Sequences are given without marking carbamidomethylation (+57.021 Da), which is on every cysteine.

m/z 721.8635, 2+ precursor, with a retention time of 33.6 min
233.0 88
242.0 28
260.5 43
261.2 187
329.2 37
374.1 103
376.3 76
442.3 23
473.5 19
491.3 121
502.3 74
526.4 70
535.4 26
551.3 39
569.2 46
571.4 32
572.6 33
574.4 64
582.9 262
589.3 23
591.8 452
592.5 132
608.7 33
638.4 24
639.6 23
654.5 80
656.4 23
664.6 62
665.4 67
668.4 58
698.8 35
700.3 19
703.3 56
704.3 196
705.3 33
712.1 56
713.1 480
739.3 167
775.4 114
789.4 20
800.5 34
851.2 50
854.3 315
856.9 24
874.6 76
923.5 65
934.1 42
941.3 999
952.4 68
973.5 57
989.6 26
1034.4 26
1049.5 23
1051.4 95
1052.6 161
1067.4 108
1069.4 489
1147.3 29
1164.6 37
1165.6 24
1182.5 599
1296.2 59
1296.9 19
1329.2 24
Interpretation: IFLQSDFTDTQK
Match probability: 0.99
Monoisotopic mass: 1441.7089 Da; Share of listed intensity explained: 77%; Backbone bonds with an ion: 9 of 11; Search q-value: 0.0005; Protein match: Cell division protein FtsX (ftsX, A0A1F2PFV4)
Peaks accounted for:
233.0: a(2)
261.2: b(2)
374.1: b(3)
376.3: y(3)
491.3: y(4)
502.3: b(4)
571.4: b(5)-H2O
574.4: y(5)-H2O
582.9: y(10)-H2O^2+
589.3: b(5)
591.8: y(10)^2+
592.5: y(5)
665.4: y(11)^2+
704.3: b(6)
705.3: b(6) 13C
713.1: precursor-H2O^2+
739.3: y(6)
851.2: b(7)
854.3: y(7)
941.3: y(8)
952.4: b(8)
1049.5: b(9)-H2O
1051.4: y(9)-H2O
1067.4: b(9)
1069.4: y(9)
1164.6: y(10)-H2O
1182.5: y(10)

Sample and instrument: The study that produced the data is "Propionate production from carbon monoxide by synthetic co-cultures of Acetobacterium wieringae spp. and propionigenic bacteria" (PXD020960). Species in the dataset: Acetobacterium wieringae and Anaerotignum neopropionicum DSM 3847. The peptides result from digestion with trypsin. Mass spectrometer LTQ Orbitrap, fragmentation CID. Low-resolution MS/MS; allow 0.5 m/z on fragment masses.